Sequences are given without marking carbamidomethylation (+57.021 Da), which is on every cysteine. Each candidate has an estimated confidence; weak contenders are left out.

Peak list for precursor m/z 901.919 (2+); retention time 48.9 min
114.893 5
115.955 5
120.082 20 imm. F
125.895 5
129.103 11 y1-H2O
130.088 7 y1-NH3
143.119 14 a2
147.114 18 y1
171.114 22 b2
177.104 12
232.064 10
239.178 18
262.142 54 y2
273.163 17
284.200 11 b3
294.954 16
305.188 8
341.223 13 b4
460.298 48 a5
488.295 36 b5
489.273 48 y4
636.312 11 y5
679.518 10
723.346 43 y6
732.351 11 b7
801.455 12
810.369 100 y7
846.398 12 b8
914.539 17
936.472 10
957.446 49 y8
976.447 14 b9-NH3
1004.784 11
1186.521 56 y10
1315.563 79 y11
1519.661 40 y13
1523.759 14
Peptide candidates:
1. GLLGFEDNFSSM(ox)NLDK: 90%
Chemical formula: C78H119N19O28S; Calculated mass: 1801.8193 Da; Explained intensity: 81%; Bond coverage: 13 of 15; Protein match: Inositol polyphosphate 5-phosphatase OCRL (OCRL, Q01968); Location: 147-162; Organism: Homo sapiens; Residues the ladder does not order: G1-L2, N13-L14

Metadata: Sampled organism(s): Homo sapiens. Fragmentation was done with HCD.